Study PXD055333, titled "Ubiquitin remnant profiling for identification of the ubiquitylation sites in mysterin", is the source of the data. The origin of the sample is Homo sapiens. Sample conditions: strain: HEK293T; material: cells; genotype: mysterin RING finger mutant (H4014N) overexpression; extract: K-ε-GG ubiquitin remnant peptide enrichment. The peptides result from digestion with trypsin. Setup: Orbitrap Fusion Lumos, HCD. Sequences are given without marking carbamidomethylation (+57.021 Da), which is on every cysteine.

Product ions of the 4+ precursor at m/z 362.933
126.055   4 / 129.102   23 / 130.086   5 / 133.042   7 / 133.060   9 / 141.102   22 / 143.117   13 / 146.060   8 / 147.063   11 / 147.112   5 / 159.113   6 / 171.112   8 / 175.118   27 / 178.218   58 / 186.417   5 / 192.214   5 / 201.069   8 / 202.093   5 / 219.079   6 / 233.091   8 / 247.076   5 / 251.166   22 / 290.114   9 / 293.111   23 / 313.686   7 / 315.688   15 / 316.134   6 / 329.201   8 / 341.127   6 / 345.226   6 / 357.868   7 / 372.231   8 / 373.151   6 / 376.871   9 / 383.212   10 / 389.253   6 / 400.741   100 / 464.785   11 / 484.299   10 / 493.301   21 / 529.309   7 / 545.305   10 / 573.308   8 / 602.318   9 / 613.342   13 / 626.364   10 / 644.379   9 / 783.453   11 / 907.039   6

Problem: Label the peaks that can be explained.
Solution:
- 175.118: y1
- 251.166: y4^2
- 315.688: y5^2
- 372.231: y6^2
- 400.741: y7^2
- 247.076: b2
- 484.299: y4-NH3
- 613.342: y5-NH3
- 783.453: y7-NH3
- 219.079: a2
- 133.042: imm(C(cam))

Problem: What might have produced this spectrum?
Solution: MDCK[+114.0429]GLEAVRR
Confidence: very strong, 99%
Other contenders: none found

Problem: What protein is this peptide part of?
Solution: DNA polymerase delta catalytic subunit (POLD1, P28340), residues 824 to 834.

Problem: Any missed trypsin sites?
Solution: Cleavage did not occur after R10; the total is 1.

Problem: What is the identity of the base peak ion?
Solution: Ion y7^2 is the peak at m/z 400.741: the last 7 residues (GLEAVRR), charge 2+.

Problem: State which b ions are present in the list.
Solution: b2.